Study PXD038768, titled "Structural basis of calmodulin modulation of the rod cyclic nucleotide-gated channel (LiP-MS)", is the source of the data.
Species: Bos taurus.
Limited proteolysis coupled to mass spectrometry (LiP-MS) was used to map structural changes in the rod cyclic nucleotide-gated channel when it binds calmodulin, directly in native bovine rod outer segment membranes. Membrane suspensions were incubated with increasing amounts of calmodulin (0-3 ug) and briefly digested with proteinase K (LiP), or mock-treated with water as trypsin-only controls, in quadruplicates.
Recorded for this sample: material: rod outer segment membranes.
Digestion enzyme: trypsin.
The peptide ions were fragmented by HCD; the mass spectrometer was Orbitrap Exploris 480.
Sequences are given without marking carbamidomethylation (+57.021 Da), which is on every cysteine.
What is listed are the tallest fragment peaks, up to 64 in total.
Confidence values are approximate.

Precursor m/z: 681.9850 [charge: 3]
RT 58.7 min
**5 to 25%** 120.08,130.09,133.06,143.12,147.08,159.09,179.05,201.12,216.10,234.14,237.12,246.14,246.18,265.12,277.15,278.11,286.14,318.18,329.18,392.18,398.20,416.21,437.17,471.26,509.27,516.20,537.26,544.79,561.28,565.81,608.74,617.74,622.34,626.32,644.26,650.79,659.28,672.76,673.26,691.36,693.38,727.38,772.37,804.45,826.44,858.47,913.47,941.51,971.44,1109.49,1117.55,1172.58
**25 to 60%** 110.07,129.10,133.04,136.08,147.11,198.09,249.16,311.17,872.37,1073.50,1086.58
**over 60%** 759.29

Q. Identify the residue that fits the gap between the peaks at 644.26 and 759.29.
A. The step is 115.03; aspartate (D) has residue mass 115.03 and matches it.

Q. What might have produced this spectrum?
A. REDDGADIVCSVNHESLK - 99%

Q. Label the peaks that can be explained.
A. 147.11 (y1+), 727.38 (y6+), 826.44 (y7+), 913.47 (y8+), 1073.50 (y9+), 537.26 (y9++), 1172.58 (y10+), 516.20 (b4+), 644.26 (b6+), 759.29 (b7+), 872.37 (b8+), 971.44 (b9+), 129.10 (y1-H2O+), 130.09 (y1-NH3+), 278.11 (b5-H2O++), 110.07 (imm(H)), 133.04 (imm(C(cam)))

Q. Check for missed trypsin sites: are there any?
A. The missed-cleavage count is 1, with no cut after R1.

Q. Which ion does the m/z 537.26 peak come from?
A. Ion: y9++. m/z: 537.26. Corresponds to the last 9 residues (CSVNHESLK), charge 2+.

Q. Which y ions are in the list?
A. y1, y6, y7, y8, y9 and y10.

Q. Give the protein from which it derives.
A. Cell adhesion molecule 3 (CADM3, A0A3Q1M7P7), residues 237 to 254.